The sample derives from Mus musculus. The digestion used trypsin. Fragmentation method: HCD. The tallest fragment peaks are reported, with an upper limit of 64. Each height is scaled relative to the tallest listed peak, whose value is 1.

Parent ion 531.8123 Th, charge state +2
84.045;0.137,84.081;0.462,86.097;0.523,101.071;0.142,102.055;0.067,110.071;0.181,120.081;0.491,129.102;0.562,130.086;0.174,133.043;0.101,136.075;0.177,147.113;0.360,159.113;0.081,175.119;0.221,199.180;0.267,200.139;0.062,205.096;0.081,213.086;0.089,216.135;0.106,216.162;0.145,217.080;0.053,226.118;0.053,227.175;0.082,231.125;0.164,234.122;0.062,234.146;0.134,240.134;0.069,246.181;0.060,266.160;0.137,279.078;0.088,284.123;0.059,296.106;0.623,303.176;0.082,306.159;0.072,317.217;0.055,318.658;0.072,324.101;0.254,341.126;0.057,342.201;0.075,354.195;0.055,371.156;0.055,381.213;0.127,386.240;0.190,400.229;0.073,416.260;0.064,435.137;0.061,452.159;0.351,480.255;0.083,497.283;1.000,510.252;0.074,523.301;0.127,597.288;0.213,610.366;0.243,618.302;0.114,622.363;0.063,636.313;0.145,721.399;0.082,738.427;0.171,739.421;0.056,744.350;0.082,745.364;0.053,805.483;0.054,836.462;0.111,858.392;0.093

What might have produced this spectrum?
KEEIFVAVK [very high]

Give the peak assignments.
84.045 imm E-H2O, 84.081 imm K-NH3, 86.097 imm L/I, 102.055 imm E, 120.081 imm F, 129.102 y1-H2O, 130.086 y1-NH3, 147.113 y1, 240.134 b2-H2O, 246.181 y2, 317.217 y3, 523.301 p-NH3^2+, 805.483 y7
Probable second peptide in the scan: KHPDASVNFSEFSK (3+, m/z 531.60): 234.146 y2, 266.160 b2, 381.213 y3, 510.252 y4, 597.288 y5, 636.313 b6